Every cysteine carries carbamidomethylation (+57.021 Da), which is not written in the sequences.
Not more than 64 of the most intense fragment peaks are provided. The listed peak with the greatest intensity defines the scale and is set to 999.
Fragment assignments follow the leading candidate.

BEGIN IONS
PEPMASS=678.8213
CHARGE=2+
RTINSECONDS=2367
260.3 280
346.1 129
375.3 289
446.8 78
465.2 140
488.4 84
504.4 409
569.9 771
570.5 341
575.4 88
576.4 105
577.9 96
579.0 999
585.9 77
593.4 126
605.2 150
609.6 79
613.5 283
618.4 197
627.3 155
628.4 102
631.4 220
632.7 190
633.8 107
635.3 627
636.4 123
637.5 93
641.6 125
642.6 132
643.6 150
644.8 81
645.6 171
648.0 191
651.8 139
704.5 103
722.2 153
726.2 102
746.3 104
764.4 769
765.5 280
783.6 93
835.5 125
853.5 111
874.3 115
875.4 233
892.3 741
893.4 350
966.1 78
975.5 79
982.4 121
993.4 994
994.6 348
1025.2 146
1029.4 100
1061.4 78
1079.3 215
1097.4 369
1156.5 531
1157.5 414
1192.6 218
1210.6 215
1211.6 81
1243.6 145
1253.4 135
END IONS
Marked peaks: 260.3 (y2), 346.1 (b3-H2O), 375.3 (y3), 446.8 (y7^2), 465.2 (b4), 504.4 (y4), 575.4 (b5-H2O), 576.4 (b5-NH3), 579.0 (y9^2), 593.4 (b5), 618.4 (y5-NH3), 635.3 (y5), 636.4 (y5 isotope), 704.5 (b6-H2O), 722.2 (b6), 746.3 (y6-H2O), 764.4 (y6), 765.5 (y6 isotope), 835.5 (b7-H2O), 853.5 (b7), 875.4 (y7-NH3), 892.3 (y7), 893.4 (y7 isotope), 975.5 (y8-H2O), 982.4 (b8), 993.4 (y8), 994.6 (y8 isotope), 1079.3 (b9-H2O), 1097.4 (b9), 1156.5 (y9), 1157.5 (y9 isotope), 1192.6 (b10-H2O), 1210.6 (b10), 1211.6 (b10 isotope), 1243.6 (y10)
Possible sequences: {"LSYTQQ[+0.9840]MEDLK": 0.99}
PTMs: deamidation on Q6; Error: +0.1 ppm; Matched intensity: 69%; Protein match: Myosin-6 (Myh6, Q02566); Location: 1308-1318; Organism: Mus musculus; Order taken from the database: none

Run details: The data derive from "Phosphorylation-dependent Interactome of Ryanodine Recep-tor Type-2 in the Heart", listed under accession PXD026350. The sample was taken from Mus musculus. Sample details: material: heart ventricle lysate; treatment: IgG isotype control antibody. The proteins were cleaved with trypsin. The peptide ions were fragmented by CID; the mass spectrometer was LTQ Orbitrap Discovery. Expect fragment mass errors of up to 0.5 m/z.